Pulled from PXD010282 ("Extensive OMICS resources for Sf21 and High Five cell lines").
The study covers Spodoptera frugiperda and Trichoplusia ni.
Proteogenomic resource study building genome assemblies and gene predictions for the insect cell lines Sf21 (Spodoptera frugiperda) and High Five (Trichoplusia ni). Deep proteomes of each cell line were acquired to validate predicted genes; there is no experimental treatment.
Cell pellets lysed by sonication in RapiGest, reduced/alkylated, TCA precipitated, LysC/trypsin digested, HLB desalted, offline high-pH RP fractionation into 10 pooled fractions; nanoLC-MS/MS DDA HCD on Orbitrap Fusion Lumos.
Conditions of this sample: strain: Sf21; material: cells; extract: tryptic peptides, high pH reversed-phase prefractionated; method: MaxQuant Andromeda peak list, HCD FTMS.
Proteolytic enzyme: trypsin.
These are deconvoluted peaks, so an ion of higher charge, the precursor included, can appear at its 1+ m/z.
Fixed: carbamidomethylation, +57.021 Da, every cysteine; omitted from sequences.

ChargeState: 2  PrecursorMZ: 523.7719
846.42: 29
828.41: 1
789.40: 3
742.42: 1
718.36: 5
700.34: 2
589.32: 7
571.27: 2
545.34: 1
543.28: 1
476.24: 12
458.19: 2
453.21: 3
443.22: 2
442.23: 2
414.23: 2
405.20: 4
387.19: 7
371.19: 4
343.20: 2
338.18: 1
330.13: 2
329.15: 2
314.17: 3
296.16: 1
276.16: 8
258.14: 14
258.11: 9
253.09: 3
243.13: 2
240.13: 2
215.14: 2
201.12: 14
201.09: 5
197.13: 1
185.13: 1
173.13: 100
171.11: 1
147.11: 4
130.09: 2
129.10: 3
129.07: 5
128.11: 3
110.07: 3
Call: SLGAEIAEEK
Match probability: 99%
Alternative assignments: none
Mods: none; Precursor mass error: +0.1 ppm; Share of listed intensity explained: 89%; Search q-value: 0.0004
Interpreted peaks: [(147.11, "y1"), (276.16, "y2"), (405.20, "y3"), (476.24, "y4"), (589.32, "y5"), (718.36, "y6"), (789.40, "y7"), (846.42, "y8"), (201.12, "b2"), (258.14, "b3"), (129.10, "y1-H2O"), (130.09, "y1-NH3"), (387.19, "y3-H2O"), (828.41, "y8-H2O"), (240.13, "b3-H2O"), (173.13, "a2"), (129.07, "internal GA"), (171.11, "internal LG"), (185.13, "internal IA"), (201.09, "internal AE"), (215.14, "internal EI-CO"), (243.13, "internal EI"), (258.11, "internal GAE"), (296.16, "internal AEI-H2O"), (314.17, "internal AEI"), (330.13, "internal AEE"), (371.19, "internal LGAE"), (443.22, "internal EIAE")]